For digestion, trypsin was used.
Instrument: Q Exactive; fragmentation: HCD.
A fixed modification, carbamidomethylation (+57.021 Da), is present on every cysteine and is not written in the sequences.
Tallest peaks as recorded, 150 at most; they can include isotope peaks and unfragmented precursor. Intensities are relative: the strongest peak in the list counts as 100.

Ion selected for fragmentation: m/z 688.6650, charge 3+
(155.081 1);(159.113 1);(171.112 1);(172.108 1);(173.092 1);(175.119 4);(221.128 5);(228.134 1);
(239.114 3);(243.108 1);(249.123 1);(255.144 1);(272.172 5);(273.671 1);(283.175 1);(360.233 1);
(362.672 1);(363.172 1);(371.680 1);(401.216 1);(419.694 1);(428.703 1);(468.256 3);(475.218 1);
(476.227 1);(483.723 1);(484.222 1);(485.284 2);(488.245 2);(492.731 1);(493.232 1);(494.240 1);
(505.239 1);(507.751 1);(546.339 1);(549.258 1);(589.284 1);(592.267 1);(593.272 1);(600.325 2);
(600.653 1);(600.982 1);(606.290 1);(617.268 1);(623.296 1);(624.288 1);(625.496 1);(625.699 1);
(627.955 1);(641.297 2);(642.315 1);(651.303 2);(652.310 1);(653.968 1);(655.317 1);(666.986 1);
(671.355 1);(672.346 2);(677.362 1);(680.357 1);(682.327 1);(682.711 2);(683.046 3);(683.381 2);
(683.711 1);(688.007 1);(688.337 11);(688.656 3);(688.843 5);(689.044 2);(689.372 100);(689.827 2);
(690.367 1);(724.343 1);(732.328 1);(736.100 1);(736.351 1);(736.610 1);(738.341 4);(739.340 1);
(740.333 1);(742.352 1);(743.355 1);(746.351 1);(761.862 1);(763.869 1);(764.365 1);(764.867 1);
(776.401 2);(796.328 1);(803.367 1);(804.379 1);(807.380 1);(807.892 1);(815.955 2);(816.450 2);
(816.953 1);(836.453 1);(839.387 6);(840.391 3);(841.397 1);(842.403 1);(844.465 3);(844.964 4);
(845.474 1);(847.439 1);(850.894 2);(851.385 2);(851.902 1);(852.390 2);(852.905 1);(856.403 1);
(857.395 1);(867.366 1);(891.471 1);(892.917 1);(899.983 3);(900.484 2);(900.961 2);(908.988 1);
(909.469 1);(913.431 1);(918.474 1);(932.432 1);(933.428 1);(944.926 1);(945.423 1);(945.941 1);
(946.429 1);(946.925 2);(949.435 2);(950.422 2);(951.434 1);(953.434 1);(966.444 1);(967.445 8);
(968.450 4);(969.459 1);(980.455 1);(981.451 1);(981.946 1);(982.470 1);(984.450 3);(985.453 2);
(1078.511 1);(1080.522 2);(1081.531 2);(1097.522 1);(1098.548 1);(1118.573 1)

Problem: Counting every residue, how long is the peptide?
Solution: 18 amino acid residues.

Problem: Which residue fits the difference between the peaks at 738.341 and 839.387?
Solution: It works out to 101.046, which fits threonine (T) (residue mass 101.048).

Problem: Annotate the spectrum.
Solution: int PG 155.081, y1 175.119, int TF-CO 221.128, b2 239.114, int NQ 243.108, int TF 249.123, y2-NH3 255.144, y2 272.172, b7-H2O++ 362.672, b7-H2O++ iso1 363.172, b7++ 371.680, y3 401.216, b8-H2O++ 419.694, b8++ 428.703, y8-H2O++ 475.218, b9-H2O++ 483.723, y8++ 484.222, y4 488.245, b9++ 492.731, b9++ iso1 493.232, b5 494.240, b6-H2O 623.296, b6 641.297, y5 651.303, y5 iso1 652.310, b12-NH3++ 655.317, b7-H2O 724.343, y6 738.341, y6 iso1 739.340, b7 742.352, b7 iso1 743.355, y7 839.387, y7 iso1 840.391, y7 iso2 841.397, y7 iso3 842.403, b8 856.403, y16++ 913.431, b17++ 945.423, y8-H2O 949.435, y8-NH3 950.422, y8-NH3 iso1 951.434, b9-H2O 966.444, y8 967.445, y8 iso1 968.450, y8 iso2 969.459, b9 984.450, b9 iso1 985.453, y9 1080.522, y9 iso1 1081.531, b10 1097.522

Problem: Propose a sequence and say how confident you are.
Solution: HTPGTFTNQLQTSYSEPR, probability 0.99

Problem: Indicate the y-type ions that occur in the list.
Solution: y1, y2, y3, y4, y5, y6, y7, y8, y9 and y16.

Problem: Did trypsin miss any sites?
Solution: There are none.